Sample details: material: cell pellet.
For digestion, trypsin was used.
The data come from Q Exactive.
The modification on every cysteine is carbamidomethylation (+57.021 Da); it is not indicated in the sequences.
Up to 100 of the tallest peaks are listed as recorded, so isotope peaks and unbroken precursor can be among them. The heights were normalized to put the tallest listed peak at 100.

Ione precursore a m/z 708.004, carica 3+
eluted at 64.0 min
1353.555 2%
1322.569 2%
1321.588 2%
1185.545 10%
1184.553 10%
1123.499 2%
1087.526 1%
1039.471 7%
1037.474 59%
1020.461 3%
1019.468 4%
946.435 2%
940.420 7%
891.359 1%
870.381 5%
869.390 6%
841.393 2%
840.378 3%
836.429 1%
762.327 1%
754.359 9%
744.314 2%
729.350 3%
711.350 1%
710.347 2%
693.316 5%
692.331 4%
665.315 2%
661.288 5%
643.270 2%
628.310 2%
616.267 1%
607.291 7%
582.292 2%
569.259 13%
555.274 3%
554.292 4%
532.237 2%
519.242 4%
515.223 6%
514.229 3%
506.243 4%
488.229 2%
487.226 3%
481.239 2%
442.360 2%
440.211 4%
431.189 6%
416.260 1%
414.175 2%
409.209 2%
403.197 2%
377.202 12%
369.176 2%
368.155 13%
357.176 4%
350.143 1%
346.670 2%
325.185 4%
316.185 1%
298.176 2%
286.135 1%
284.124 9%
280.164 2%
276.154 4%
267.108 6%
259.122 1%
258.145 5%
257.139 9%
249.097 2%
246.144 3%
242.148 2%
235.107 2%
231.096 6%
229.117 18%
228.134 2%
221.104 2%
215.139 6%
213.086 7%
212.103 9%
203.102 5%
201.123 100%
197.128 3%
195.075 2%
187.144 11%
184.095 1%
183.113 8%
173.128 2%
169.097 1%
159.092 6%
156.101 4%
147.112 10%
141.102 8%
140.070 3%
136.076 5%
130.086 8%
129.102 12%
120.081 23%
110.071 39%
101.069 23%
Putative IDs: {"DLQTITEHFPADFTETEK": "99%"}
Mods: none; Calculated mass: 2120.9902 Da; Share of listed intensity explained: 72%; Bonds covered: 12 of 17; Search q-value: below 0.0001; From protein: Malate dehydrogenase (Oxaloacetate-decarboxylating) (HMPREF9195_00503, A0AA87NTG2); Protein positions: 7-24; Precursor neutral mass: 2120.990 Da; Residues the ladder does not order: D1-L2, T4-H8
Peak labels: 147.112 = y1, 276.154 = y2, 377.202 = y3, 506.243 = y4, 607.291 = y5, 754.359 = y6, 869.390 = y7, 940.420 = y8, 1037.474 = y9, 519.242 = y9²⁺, 1184.553 = y10, 229.117 = b2, 357.176 = b3, 129.102 = y1-H2O, 130.086 = y1-NH3, 258.145 = y2-H2O, 1019.468 = y9-H2O, 440.211 = b4-H2O, 201.123 = a2, 141.102 = internal PA-CO, 169.097 = internal PA, 187.144 = internal TI-CO, 197.128 = internal TI-H2O, 203.102 = internal TE-CO, 213.086 = internal TE-H2O, 215.139 = internal TI, 231.096 = internal TE, 242.148 = internal LQ, 249.097 = internal EH-H2O, 267.108 = internal EH, 284.124 = internal PAD, 298.176 = internal TIT-H2O, 316.185 = internal TIT, 350.143 = internal TEH-H2O, 368.155 = internal TEH, 414.175 = internal EHF, 431.189 = internal FPAD, 481.239 = internal ITEH, 515.223 = internal TEHF, 532.237 = internal PADFT, 101.069 = imm(Q), 110.071 = imm(H), 120.081 = imm(F)